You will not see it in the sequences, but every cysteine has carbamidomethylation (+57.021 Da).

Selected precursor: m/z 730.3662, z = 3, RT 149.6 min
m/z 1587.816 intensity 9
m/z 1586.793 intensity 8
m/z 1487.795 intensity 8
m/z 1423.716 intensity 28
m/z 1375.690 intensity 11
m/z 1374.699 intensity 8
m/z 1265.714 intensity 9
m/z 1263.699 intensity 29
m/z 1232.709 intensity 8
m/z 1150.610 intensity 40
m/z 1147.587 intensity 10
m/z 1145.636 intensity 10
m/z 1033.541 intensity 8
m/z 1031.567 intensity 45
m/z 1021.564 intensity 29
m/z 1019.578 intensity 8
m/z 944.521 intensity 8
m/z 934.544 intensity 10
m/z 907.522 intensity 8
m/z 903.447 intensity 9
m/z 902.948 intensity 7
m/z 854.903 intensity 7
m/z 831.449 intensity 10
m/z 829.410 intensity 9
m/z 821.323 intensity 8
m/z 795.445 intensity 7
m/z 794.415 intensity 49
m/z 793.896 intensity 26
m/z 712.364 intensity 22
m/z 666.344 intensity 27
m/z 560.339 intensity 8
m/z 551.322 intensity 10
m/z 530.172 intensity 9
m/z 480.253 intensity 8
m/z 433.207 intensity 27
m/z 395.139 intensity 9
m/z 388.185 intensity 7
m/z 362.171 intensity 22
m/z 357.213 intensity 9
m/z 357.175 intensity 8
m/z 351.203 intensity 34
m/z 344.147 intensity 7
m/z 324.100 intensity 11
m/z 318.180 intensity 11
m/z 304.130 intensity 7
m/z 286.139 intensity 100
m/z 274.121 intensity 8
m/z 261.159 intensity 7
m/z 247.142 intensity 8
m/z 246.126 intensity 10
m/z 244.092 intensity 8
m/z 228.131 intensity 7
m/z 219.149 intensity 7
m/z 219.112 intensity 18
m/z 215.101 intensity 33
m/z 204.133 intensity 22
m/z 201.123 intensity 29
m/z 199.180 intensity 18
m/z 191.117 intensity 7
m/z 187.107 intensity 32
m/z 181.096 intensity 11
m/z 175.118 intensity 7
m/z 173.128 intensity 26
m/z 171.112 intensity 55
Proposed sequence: AVDVFAYCIENIKDSIFGK
Match probability: 90%
Calculated monoisotopic mass: 2188.0874 Da; Precursor mass error: -4.9 ppm; Explained intensity: 71%; Cleavages seen: 14 of 18; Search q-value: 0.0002; Measured neutral mass: 2188.077 Da
Peak identities: 286.139 (b3), 171.112 (b2), 1150.610 (y10), 351.203 (y3), 215.101 (internal-VD), 187.107 (y2-NH3), 1263.699 (y11), 201.123 (internal-SI), 1021.564 (y9), 1423.716 (y12), 666.344 (y6), 433.207 (internal-DVFA), 173.128 (internal-SI-CO), 793.896 (y13 2+), 204.133 (y2), 362.171 (internal-DVF), 712.364 (y12 2+), 219.112 (internal-FA), 318.180 (internal-VFA), 324.100 (internal-YC), 246.126 (internal-CI-CO), 551.322 (y5), 357.213 (internal-IKD), 829.410 (y14 2+), 395.139 (internal-AYC), 903.447 (y15 2+ 13C), 1586.793 (y13), 244.092 (internal-EN), 247.142 (internal-VF), 907.522 (y8), 274.121 (internal-CI), 357.175 (internal-IEN), 854.903 (b15-NH3 2+), 219.149 (internal-VF-CO), 261.159 (internal-IF), 902.948 (y15 2+), 191.117 (internal-FA-CO)

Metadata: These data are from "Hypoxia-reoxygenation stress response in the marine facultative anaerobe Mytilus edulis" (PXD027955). The sample is from Mytilus edulis. Conditions of this sample: material: digestive gland mitochondria; extract: phosphoprotein enrichment; treatment: hypoxia-reoxygenation (10 min anoxia, 15 min reoxygenation). The peptides result from digestion with trypsin. Spectra from Q Exactive.